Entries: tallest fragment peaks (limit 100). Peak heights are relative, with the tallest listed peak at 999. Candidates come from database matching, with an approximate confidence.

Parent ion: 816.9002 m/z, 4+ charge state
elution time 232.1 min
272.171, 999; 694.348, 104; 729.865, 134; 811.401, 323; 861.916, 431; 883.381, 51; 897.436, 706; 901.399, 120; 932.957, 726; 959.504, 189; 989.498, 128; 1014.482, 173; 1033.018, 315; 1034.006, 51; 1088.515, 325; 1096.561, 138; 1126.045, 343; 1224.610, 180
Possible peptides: {"AAGLNGDSNTIWSLAATYAYGAHSFTLAHQR": "low", "AAGLNGDSNTIWSLAATYAYGAHSFTIAHQR": "low"}
I/L variants: identical fragment masses.
Precursor neutral mass: 3263.572 Da
Fragment matches (best match):
ion	m/z
y8	959.504
y9	1096.561
y11	1224.610
y12 2+	694.348
y13 2+	729.865
y14 2+	811.401
y15 2+	861.916
y16 2+	897.436
y17 2+	932.957
y18 2+	989.498
y19 2+	1033.018
y20 2+	1126.045
b10	901.399
b11	1014.482
b10-H2O	883.381

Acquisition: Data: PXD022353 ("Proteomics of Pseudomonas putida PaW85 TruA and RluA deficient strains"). organism=Pseudomonas putida KT2440. Conditions of this sample: strain: PaW85 (KT2440 isogenic); material: whole cells; genotype: wild type; medium: M9 glucose + casamino acids; time: mid-log phase. Protease for the digest: trypsin. The mass spectrometer used for acquisition was LTQ Orbitrap XL.